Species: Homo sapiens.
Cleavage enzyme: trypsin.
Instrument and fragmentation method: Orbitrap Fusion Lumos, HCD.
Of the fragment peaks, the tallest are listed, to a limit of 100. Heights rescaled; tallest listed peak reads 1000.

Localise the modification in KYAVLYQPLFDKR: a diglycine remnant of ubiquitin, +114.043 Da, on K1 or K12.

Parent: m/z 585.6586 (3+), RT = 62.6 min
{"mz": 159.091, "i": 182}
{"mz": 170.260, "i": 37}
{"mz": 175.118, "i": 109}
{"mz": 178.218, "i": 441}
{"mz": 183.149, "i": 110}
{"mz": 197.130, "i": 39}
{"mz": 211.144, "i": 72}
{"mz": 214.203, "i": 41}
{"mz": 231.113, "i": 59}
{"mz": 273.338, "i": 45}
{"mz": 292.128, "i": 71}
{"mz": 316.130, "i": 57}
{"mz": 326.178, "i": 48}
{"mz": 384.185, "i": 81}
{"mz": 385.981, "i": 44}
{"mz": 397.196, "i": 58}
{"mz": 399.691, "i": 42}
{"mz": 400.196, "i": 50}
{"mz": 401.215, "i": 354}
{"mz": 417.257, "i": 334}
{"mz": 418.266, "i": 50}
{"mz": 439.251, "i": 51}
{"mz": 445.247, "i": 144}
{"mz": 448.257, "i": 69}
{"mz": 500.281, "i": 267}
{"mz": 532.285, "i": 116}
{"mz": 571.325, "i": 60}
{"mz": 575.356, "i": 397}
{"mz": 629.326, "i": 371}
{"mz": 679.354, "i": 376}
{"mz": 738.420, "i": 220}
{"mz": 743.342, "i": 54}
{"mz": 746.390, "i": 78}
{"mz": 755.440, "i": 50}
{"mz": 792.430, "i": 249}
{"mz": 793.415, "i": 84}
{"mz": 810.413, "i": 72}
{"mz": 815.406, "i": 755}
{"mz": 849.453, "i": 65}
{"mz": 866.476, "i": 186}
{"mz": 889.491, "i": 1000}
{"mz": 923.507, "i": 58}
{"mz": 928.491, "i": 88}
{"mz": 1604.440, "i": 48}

Putting the modification on K12 matches b(5)+ at 575.356, y(4)+ at 679.354 and y(6)+ at 889.491; putting it on K1 does not. The site of modification is K12; the peptide is KYAVLYQPLFDK[GG]R.

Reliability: high, 99%
Matched peaks:
889.491 y(6)+
575.356 b(5)+
679.354 y(4)+
417.257 y(2)+
792.430 y(5)+
738.420 b(6)+
866.476 b(7)+
445.247 y(6)++
532.285 y(3)+
183.149 int(PL-CO)
175.118 y(1)+
211.144 int(PL)
292.128 int(YQ)
849.453 b(7)-NH3+